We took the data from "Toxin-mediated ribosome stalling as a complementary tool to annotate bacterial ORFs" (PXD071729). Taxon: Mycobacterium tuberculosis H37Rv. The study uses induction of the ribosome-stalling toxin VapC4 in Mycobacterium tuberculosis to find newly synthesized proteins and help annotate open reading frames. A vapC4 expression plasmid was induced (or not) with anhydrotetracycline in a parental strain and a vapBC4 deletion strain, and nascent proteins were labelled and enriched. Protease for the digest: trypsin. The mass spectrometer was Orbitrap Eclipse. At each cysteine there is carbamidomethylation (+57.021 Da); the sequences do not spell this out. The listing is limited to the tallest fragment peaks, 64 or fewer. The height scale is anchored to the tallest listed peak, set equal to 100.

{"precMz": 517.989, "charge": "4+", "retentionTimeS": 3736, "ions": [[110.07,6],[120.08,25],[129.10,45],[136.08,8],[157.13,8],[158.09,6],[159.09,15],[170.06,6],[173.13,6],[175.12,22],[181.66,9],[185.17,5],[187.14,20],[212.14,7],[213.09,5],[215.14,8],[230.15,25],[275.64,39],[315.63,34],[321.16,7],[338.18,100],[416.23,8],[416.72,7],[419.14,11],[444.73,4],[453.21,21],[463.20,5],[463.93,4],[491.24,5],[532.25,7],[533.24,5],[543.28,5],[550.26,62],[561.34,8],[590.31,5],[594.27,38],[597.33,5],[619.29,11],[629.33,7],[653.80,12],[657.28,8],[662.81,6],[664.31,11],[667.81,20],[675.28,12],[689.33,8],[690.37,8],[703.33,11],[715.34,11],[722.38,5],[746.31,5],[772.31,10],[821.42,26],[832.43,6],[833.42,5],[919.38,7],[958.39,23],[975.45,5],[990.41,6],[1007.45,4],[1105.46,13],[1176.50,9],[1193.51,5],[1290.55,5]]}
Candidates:
1. TKWDAGCRPDFANPDYR (99%)
Calculated monoisotopic mass: 2067.9221 Da
Intensity explained: 51%
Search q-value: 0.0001
From protein: Conserved protein (Rv0925c, I6Y946)
Residues: 229-245
Precursor neutral mass: 2067.927 Da
Stretches of unproven order: T1-K2, D4-R8, P9-D10
Labelled peaks: {"120.08": "Imm-F", "136.08": "Imm-Y", "158.09": "y1-NH3", "159.09": "Imm-W", "175.12": "y1", "212.14": "b2-H2O", "213.09": "internal PD", "230.15": "b2", "275.64": "y4++", "321.16": "y2-NH3", "338.18": "y2", "416.23": "b3", "453.21": "y3", "532.25": "y4-H2O", "550.26": "y4", "594.27": "b10++", "664.31": "y5", "667.81": "b11++", "703.33": "b12++", "975.45": "b8"}